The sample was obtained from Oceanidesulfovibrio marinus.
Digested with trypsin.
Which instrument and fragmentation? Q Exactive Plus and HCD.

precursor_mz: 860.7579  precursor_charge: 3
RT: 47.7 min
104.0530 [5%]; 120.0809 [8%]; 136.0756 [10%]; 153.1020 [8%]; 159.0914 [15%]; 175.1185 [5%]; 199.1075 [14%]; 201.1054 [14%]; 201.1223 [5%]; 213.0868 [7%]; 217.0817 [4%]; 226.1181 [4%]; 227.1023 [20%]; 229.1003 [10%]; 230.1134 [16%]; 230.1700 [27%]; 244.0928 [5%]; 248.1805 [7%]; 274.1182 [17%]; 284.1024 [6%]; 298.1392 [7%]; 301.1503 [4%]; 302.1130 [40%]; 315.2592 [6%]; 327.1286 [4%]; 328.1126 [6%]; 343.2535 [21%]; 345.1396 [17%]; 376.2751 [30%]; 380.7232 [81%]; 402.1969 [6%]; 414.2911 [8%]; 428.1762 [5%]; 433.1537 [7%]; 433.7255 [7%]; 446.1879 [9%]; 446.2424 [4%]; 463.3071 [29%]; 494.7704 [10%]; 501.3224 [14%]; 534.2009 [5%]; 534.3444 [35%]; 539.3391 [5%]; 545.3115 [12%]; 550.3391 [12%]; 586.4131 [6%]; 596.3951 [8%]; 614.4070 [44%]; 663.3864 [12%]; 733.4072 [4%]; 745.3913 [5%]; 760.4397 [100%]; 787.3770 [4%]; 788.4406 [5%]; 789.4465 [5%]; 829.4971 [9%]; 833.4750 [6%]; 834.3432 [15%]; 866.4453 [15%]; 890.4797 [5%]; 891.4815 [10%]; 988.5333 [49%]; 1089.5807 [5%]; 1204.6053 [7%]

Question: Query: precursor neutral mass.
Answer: Subtract 1.00728 from the m/z and multiply the result by 3: 2579.252 Da.

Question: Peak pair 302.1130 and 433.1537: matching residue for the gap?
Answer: gap=131.0407; residue=methionine (M); residue mass=131.0405

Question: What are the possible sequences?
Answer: DWMTSNVITVTQDTPMPEASK[TMT6plex]
Probability correct: 99%

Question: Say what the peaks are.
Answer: y1 (376.2751); y2 (463.3071); y3 (534.3444); y4 (663.3864); y5 (760.4397); y5 2+ (380.7232); y6 (891.4815); y6 2+ (446.2424); y7 (988.5333); y7 2+ (494.7704); y8 (1089.5807); y9 (1204.6053); b2 (302.1130); b3 (433.1537); b4 (534.2009); b7 (834.3432); b2-H2O (284.1024); a2 (274.1182); int TP (199.1075); int PM-CO (201.1054); int TV (201.1223); int DT (217.0817); int PE (227.1023); int PM (229.1003); int TQ (230.1134); int QD (244.0928); int PEA (298.1392); int SNV (301.1503); int TQD-H2O (327.1286); int TQD (345.1396); int TSNV (402.1969); int TQDT (446.1879); Imm-M (104.0530); Imm-W (159.0914); tag ion (230.1700)

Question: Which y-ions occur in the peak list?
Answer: y1, y2, y3, y4, y5, y6, y7, y8 and y9.

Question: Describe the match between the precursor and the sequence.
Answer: Since the calculated m/z is 860.7556, the error works out to +2.6 ppm.

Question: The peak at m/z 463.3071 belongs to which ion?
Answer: You are looking at y2 at m/z 463.3071, which corresponds to the last 2 residues (SK), charge 1+.

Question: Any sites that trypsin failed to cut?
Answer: No missed sites.